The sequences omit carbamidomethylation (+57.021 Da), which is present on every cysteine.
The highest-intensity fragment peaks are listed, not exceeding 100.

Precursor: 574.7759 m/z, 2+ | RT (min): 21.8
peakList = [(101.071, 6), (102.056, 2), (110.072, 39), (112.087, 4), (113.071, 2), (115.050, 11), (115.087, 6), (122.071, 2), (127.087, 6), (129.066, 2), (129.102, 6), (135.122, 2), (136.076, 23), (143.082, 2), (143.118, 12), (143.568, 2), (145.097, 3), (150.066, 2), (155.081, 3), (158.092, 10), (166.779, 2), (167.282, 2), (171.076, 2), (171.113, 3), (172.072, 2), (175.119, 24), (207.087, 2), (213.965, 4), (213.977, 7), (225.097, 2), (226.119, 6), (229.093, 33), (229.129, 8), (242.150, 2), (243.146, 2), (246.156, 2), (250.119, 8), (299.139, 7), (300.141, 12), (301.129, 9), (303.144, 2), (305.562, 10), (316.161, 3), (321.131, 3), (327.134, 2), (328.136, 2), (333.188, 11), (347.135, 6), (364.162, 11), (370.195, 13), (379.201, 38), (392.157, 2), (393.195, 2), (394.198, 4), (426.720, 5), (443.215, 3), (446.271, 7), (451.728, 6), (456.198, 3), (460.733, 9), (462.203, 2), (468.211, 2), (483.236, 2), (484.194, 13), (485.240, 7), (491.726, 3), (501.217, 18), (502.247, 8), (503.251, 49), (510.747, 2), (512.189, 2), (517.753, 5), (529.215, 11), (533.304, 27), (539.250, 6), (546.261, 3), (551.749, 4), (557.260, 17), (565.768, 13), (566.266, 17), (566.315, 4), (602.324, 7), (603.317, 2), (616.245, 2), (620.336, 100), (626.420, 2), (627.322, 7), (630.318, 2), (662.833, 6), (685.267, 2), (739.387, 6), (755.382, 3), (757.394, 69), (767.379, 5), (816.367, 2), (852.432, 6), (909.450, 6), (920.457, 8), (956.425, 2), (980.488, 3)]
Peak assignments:
175.119: y1
333.188: y3
446.271: y4
533.304: y5
620.336: y6
757.394: y7
379.201: y7^2
920.457: y8
460.733: y8^2
517.753: y9^2
546.261: y10^2
115.050: b2
229.093: b3
392.157: b4
529.215: b5
616.245: b6
816.367: b8
158.092: y1-NH3
316.161: y3-NH3
602.324: y6-H2O
739.387: y7-H2O
370.195: y7-H2O^2
451.728: y8-H2O^2
512.189: b5-NH3
685.267: b7-H2O
956.425: b10-H2O
364.162: a4
501.217: a5
565.768: precursor-H2O^2
566.266: precursor-NH3^2
143.118: LG-CO internal
171.113: LG internal
172.072: GN internal
207.087: HS-H2O internal
225.097: HS internal
301.129: YH internal
110.072: immonium H
112.087: immonium R-NH3
136.076: immonium Y
Possible peptides:
#1 GGNYHSSLGTR, probability 99%
Modifications: none | Formula: C47H73N17O17 | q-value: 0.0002 | Protein: Sushi repeat-containing protein SRPX2 (Srpx2, Q8R054) | Location: 79-89 | Taxon: Mus musculus

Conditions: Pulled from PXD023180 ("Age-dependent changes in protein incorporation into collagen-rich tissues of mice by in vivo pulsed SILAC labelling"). Sample: Mus musculus. Conditions of this sample: treatment: pulsed SILAC heavy lysine diet. Digestion protease: trypsin. Fragmentation = HCD.